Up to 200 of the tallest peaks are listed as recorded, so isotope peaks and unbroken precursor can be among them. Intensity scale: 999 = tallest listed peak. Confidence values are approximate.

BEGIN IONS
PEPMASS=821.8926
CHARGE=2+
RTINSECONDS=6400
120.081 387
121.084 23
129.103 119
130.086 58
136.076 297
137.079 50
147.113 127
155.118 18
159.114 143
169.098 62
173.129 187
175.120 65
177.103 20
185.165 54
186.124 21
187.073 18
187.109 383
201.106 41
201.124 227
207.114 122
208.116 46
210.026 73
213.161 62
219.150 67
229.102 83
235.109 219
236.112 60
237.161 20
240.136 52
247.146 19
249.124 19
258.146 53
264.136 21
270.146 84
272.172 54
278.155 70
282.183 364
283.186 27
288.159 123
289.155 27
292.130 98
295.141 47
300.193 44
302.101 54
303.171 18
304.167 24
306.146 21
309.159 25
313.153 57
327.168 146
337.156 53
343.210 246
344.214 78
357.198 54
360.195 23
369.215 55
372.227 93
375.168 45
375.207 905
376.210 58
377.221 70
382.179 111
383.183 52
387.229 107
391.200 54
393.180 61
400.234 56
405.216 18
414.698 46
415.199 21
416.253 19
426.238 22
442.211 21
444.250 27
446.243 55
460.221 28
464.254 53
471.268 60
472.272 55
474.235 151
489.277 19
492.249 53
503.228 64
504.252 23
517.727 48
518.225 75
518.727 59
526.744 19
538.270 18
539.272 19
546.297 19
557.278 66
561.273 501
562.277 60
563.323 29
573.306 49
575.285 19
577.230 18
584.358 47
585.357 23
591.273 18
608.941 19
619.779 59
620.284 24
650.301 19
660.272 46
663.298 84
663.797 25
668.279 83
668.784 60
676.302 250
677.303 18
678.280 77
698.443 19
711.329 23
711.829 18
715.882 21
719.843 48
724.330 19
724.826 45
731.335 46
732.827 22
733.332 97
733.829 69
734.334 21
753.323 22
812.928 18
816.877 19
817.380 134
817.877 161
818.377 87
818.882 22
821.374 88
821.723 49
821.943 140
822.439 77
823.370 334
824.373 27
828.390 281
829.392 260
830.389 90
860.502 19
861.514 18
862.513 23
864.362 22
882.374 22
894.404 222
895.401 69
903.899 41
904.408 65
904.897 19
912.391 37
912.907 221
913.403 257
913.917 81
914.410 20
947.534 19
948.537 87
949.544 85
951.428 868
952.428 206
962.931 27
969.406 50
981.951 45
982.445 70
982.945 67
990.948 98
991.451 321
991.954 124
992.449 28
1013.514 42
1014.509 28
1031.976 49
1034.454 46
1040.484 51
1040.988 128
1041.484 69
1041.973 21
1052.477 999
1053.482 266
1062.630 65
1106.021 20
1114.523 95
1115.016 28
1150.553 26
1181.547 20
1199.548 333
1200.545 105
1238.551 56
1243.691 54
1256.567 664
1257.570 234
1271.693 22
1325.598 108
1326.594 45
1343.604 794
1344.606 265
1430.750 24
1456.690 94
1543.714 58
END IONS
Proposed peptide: VSLSGFTGAFDGEPMK (99%)
Modified residues: none
Molecular formula: C73H111N17O24S
Theoretical neutral mass: 1641.7709 Da
Error: -0.1 ppm
Explained intensity: 56%
Bond coverage: 14 of 15
Precursor neutral mass: 1641.771 Da
Peak assignments:
120.08: imm(F)
121.08: imm(F) M+1
129.10: y1-H2O
130.09: y1-NH3
147.11: y1
159.11: a2
169.10: b2-H2O
173.13: int(SL-CO)
187.07: int(GE)
187.11: b2
201.11: int(PM-CO)
201.12: int(SL)
229.10: int(PM)
240.14: int(LSG-H2O)
249.12: int(FT)
258.15: int(LSG)
270.15: int(SLS-H2O)
278.16: y2
282.18: b3-H2O
283.19: b3-H2O M+1
288.16: int(SLS)
292.13: int(SGF)
300.19: b3
302.10: int(DGE)
306.15: int(GFT)
357.20: y3-H2O
369.22: b4-H2O
375.21: y3
376.21: y3 M+1
387.23: b4
393.18: int(SGFT)
405.22: int(LSGF)
416.25: a5
426.24: b5-H2O
444.25: b5
504.25: y4
518.23: y10-NH3²⁺
518.73: y10-NH3²⁺ M+1
526.74: y10²⁺
561.27: y5
562.28: y5 M+1
573.31: b6-H2O
591.27: y11-H2O²⁺
619.78: y12-H2O²⁺
620.28: y12-H2O²⁺ M+1
663.30: y13-H2O²⁺
663.80: y13-H2O²⁺ M+1
676.30: y6
677.30: y6 M+1
719.84: y14-H2O²⁺
894.40: y8
895.40: y8 M+1
951.43: y9
952.43: y9 M+1
1052.48: y10
1053.48: y10 M+1
1199.55: y11
1200.55: y11 M+1
1238.55: y12-H2O
1256.57: y12
1257.57: y12 M+1
1325.60: y13-H2O
1326.59: y13-H2O M+1
1343.60: y13
1344.61: y13 M+1
1456.69: y14
1543.71: y15
Probably co-isolated: YDDGELSYIIAPQR (2+), giving y1 175.12, y3 400.23, y4 471.27, y5 584.36, y7 860.50, y8 947.53

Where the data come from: Peptides were generated by digestion with trypsin. Measured on Q Exactive.